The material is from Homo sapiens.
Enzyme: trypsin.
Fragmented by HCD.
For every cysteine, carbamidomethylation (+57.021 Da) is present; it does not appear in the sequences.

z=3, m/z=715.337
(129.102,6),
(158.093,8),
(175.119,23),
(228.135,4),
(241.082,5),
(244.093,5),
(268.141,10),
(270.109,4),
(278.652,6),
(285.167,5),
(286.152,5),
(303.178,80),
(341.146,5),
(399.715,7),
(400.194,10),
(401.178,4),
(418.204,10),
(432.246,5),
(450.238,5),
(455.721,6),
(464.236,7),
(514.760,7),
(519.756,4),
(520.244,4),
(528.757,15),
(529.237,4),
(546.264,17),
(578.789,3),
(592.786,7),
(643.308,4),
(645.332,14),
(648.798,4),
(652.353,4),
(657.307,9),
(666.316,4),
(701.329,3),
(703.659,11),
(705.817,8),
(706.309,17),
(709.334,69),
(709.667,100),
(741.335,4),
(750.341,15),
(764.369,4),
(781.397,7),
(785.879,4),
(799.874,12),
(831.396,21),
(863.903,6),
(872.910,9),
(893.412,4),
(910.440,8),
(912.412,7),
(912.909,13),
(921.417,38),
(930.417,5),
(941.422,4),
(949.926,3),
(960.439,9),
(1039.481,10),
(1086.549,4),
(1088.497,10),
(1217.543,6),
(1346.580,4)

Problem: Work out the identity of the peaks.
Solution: y(1)-NH3 = 158.093; y(1) = 175.119; internal-VQ = 228.135; internal-QD = 244.093; b(2)-NH3 = 268.141; b(4)++ = 278.652; b(2) = 285.167; y(3)-NH3 = 286.152; y(3) = 303.178; b(6)++ = 399.715; b(3) = 400.194; y(4)-NH3 = 401.178; y(4) = 418.204; b(7)-NH3++ = 455.721; b(7)++ = 464.236; b(8)-H2O++ = 519.756; b(8)-NH3++ = 520.244; b(8)++ = 528.757; y(5)-NH3 = 529.237; y(5) = 546.264; b(9)++ = 592.786; y(6) = 645.332; b(10)-NH3++ = 648.798; b(5)-NH3 = 652.353; b(10)++ = 657.307; b(11)-H2O++ = 705.817; b(11)-NH3++ = 706.309; parent-H2O+++ = 709.334; parent-NH3+++ = 709.667; b(12)-H2O++ = 741.335; b(12)++ = 750.341; b(6)-NH3 = 781.397; b(13)++ = 799.874; y(8) = 831.396; b(14)++ = 863.903; y(15)++ = 872.910; b(7)-NH3 = 910.440; b(15)-H2O++ = 912.412; b(15)-NH3++ = 912.909; b(15)++ = 921.417; y(16)++ = 930.417; b(16)-NH3++ = 941.422; b(16)++ = 949.926; y(9) = 960.439; b(8)-NH3 = 1039.481; y(10) = 1088.497; y(11) = 1217.543; y(12) = 1346.580

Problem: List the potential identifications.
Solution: QRDRLEEEQEDAVQDGAR
Estimated probability: 99%

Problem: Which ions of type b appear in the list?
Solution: b2, b3, b4, b6, b7, b8, b9, b10, b12, b13, b14, b15 and b16.

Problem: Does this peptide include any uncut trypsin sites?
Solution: Total missed: 2 (after R2 and R4).